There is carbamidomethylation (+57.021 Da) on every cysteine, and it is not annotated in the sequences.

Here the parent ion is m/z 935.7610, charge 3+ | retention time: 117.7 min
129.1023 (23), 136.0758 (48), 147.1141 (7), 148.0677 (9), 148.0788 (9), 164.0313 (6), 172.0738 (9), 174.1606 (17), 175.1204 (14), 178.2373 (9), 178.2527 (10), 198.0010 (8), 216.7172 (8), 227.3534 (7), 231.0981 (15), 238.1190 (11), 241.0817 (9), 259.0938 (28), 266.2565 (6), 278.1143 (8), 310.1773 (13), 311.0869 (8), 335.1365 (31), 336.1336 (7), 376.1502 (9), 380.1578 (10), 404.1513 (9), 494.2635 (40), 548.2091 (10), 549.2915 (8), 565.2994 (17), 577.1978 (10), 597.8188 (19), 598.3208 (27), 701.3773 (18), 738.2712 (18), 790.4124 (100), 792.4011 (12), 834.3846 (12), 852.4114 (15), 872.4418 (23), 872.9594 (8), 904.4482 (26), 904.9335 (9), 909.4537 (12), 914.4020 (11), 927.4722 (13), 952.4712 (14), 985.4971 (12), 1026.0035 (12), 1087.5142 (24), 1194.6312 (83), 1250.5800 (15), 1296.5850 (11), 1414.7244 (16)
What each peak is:
- y_1, 147.11
- y_2, 310.18
- y_4, 494.26
- y_5, 565.30
- y_7, 790.41
- y_8, 927.47
- y_10++, 549.29
- y_11, 1194.63
- y_11++, 597.82
- y_13, 1414.72
- b_2, 259.09
- y_1-H2O, 129.10
- y_8-H2O, 909.45
- b_2-H2O, 241.08
- b_3-H2O, 404.15
- b_6-H2O, 738.27
- a_2, 231.10
- internal-GN, 172.07
- internal-NY, 278.11
- internal-YGN, 335.14
- Y immonium, 136.08
- y_11++ isotope, 598.32
Proposed sequence: EEYGNYFSIGCAGYPLGHPQAPSYK 90%
Molecular formula: C128H177N31O39S
Mass error: +2.5 ppm
Bond coverage: 10 of 24
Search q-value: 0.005
From protein: Probable methylenetetrahydrofolate reductase (NADPH) (mthf-1, Q17693)
Location: 197-221
Observed mass: 2804.261 Da

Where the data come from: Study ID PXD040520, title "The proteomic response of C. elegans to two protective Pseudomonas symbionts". Organism(s): Caenorhabditis elegans. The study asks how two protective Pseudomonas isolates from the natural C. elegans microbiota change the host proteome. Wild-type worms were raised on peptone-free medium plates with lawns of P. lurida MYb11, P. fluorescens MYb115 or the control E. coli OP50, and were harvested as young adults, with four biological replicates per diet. Experimental condition: material: whole body; genotype: wild type; treatment: Escherichia coli OP50 (control); time: 12 h post L4 (young adult); medium: peptone-free medium plates. Digest: trypsin. Mass spectrometer Orbitrap Fusion Lumos, fragmentation HCD.